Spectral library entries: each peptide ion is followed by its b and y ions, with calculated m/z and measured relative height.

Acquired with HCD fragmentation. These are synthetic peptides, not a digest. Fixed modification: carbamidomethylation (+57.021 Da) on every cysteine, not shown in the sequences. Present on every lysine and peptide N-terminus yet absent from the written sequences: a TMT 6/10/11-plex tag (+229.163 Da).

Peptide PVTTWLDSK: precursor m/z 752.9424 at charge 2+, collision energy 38
    376.276 (100%) = y1
    463.308 (98%) = y2
    426.291 (45%) = b2
    527.339 (26%) = b3
    877.498 (24%) = y5
    628.387 (23%) = b4
    1042.577 (23%) = b7
    691.419 (20%) = y4
    578.335 (17%) = y3
    1079.593 (14%) = y7
    978.546 (11%) = y6
    814.466 (10%) = b5

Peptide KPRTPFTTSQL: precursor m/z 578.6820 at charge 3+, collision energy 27
    737.943 (100%) = b9^2
    801.972 (100%) = b10^2
    694.427 (56%) = b8^2
    132.102 (53%) = y1
    260.160 (34%) = y2
    643.903 (22%) = b7^2
    294.218 (16%) = b1^2
    347.193 (12%) = y3
    593.379 (12%) = b6^2

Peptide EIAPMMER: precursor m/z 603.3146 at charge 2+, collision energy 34
    175.119 (100%) = y1
    543.334 (99%) = b3
    771.427 (72%) = b5
    359.213 (67%) = b1
    847.416 (47%) = y7
    472.297 (44%) = b2
    1031.510 (35%) = b7
    734.332 (34%) = y6
    663.295 (29%) = y5
    902.468 (29%) = b6
    640.387 (9%) = b4
    304.162 (5%) = y2
    435.202 (4%) = y3

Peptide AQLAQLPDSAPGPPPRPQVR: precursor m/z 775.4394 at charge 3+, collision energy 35
    629.854 (100%) = y12^2
    741.446 (87%) = b5
    854.530 (61%) = b6
    613.387 (48%) = b4
    550.820 (41%) = y10^2
    429.266 (38%) = b2
    542.350 (35%) = b3
    175.119 (33%) = y1
    301.207 (23%) = b1
    1066.609 (23%) = b8
    735.894 (19%) = y14^2
    499.299 (16%) = y4
    1100.632 (15%) = y10
    473.783 (12%) = y8^2
    891.984 (10%) = y17^2
    1224.679 (10%) = b10
    1012.555 (9%) = y19^2
    1258.702 (9%) = y12
    946.558 (8%) = y8
    948.526 (8%) = y18^2
    586.338 (7%) = y11^2
    1153.641 (7%) = b9
    792.436 (6%) = y15^2
    1003.580 (6%) = y9
    1075.600 (6%) = b19^2
    1470.781 (5%) = y14
    849.505 (4%) = y7
    274.187 (3%) = y2
    913.510 (3%) = b16^2
    425.256 (2%) = y7^2
    502.293 (2%) = y9^2
    687.368 (2%) = y13^2
    752.453 (2%) = y6
    1026.065 (2%) = b18^2
    1171.669 (2%) = y11
    1378.753 (2%) = b12

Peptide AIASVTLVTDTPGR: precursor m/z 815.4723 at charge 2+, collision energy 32
    430.241 (100%) = y4
    301.207 (33%) = b1
    414.291 (33%) = b2
    485.328 (22%) = b3
    1200.704 (19%) = b10
    671.429 (15%) = b5
    329.193 (14%) = y3
    572.361 (14%) = b4
    772.477 (14%) = b6
    1216.653 (12%) = y12
    885.561 (10%) = b7
    984.629 (10%) = b8
    959.516 (9%) = y9
    1145.616 (8%) = y11
    175.119 (6%) = y1
    646.315 (6%) = y6
    1329.737 (6%) = y13
    745.384 (5%) = y7
    858.468 (4%) = y8
    1058.584 (4%) = y10
    545.268 (3%) = y5
    1085.677 (2%) = b9
    1301.751 (2%) = b11

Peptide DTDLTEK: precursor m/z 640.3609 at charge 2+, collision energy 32
    561.272 (100%) = b3
    719.450 (71%) = y4
    376.276 (47%) = y1
    345.197 (33%) = b1
    935.525 (30%) = y6
    904.446 (29%) = b6
    606.366 (26%) = y3
    674.356 (19%) = b4
    834.477 (17%) = y5
    505.318 (14%) = y2
    775.404 (14%) = b5
    446.245 (12%) = b2

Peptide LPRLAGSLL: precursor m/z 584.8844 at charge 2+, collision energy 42
    826.515 (100%) = y8
    343.254 (80%) = b1
    462.795 (41%) = b7^2
    519.337 (25%) = b8^2
    132.102 (16%) = y1
    245.186 (16%) = y2
    924.583 (15%) = b7
    419.279 (14%) = b6^2
    390.768 (8%) = b5^2
    355.250 (6%) = b4^2
    596.408 (4%) = b3
    780.529 (4%) = b5
    837.551 (4%) = b6
    729.462 (3%) = y7
    1037.667 (3%) = b8
    573.361 (2%) = y6

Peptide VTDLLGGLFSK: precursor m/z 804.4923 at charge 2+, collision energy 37
    545.313 (100%) = b3
    837.503 (49%) = y6
    658.397 (40%) = b4
    329.239 (38%) = b1
    463.308 (29%) = y2
    771.481 (28%) = b5
    610.376 (27%) = y3
    1063.671 (24%) = y8
    376.276 (23%) = y1
    950.587 (22%) = y7
    1279.746 (18%) = y10
    885.524 (17%) = b7
    780.482 (16%) = y5
    998.608 (14%) = b8
    430.286 (12%) = b2
    828.503 (11%) = b6
    723.460 (8%) = y4
    1145.677 (7%) = b9
    1178.698 (7%) = y9
    1232.709 (3%) = b10

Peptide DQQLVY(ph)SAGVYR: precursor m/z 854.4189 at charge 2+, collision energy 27
    345.197 (100%) = b1
    175.119 (60%) = y1
    338.182 (43%) = y2
    601.314 (43%) = b3
    813.467 (37%) = b5
    473.256 (35%) = b2
    714.398 (34%) = b4
    895.371 (26%) = y7
    494.272 (23%) = y4
    1107.523 (23%) = y9
    1370.656 (20%) = b10
    994.439 (19%) = y8
    1533.719 (16%) = b11
    652.341 (13%) = y6
    437.251 (10%) = y3
    565.309 (10%) = y5
    1056.496 (10%) = b6
    1214.566 (9%) = b8
    1271.587 (8%) = b9
    1363.641 (8%) = y11
    1143.528 (5%) = b7
    1235.582 (4%) = y10

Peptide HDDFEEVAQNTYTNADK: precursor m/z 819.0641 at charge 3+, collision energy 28
    501.722 (100%) = b6^2
    777.430 (70%) = y5
    676.383 (42%) = y4
    551.256 (41%) = b7^2
    1002.437 (40%) = b6
    376.276 (38%) = y1
    491.303 (38%) = y2
    940.494 (36%) = y6
    1101.505 (35%) = b7
    1172.542 (30%) = b8
    562.340 (29%) = y3
    586.775 (22%) = b8^2
    758.349 (22%) = b11^2
    437.201 (19%) = b5^2
    1041.541 (17%) = y7
    650.804 (15%) = b9^2
    873.394 (15%) = b5
    1300.601 (15%) = b9
    1155.584 (14%) = y8
    597.283 (13%) = b3
    707.825 (11%) = b10^2
    744.351 (10%) = b4
    482.256 (5%) = b2
    1283.643 (5%) = y9
    1414.644 (5%) = b10
    367.229 (4%) = b1
    372.679 (4%) = b4^2
    642.325 (3%) = y9^2
    982.945 (3%) = b15^2
    1354.680 (3%) = y10
    578.296 (2%) = y8^2

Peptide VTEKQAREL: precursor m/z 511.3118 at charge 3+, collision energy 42
    458.797 (100%) = b4^2
    522.826 (76%) = b5^2
    602.348 (62%) = y8^2
    558.345 (56%) = b6^2
    329.239 (49%) = b1
    559.329 (41%) = b3
    430.286 (31%) = b2
    487.303 (26%) = y6^2
    488.283 (21%) = y4
    132.102 (20%) = y1
    616.341 (15%) = y5
    417.246 (10%) = y3
    551.825 (8%) = y7^2

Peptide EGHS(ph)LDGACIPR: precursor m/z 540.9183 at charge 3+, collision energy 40
    673.345 (100%) = y6
    416.234 (81%) = b2
    788.372 (72%) = y7
    272.172 (63%) = y2
    277.150 (60%) = b3^2
    175.119 (52%) = y1
    545.286 (47%) = y4
    360.649 (31%) = b4^2
    553.293 (27%) = b3
    359.213 (24%) = b1
    385.256 (24%) = y3
    616.324 (24%) = y5
    451.232 (11%) = y8^2
    474.705 (11%) = b6^2
    901.456 (10%) = y8
    503.216 (8%) = b7^2
    273.147 (4%) = y4^2
    308.665 (3%) = y5^2

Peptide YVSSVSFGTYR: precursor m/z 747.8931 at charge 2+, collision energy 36
    175.119 (100%) = y1
    393.234 (88%) = b1
    1102.553 (75%) = y10
    1003.484 (66%) = y9
    852.466 (61%) = b6
    666.366 (55%) = b4
    765.434 (42%) = b5
    492.302 (40%) = b2
    1320.667 (32%) = b10
    579.334 (30%) = b3
    1056.556 (24%) = b8
    1157.604 (24%) = b9
    730.352 (20%) = y6
    916.452 (20%) = y8
    338.182 (14%) = y2
    999.535 (13%) = b7
    829.420 (9%) = y7
    439.230 (7%) = y3
    496.251 (6%) = y4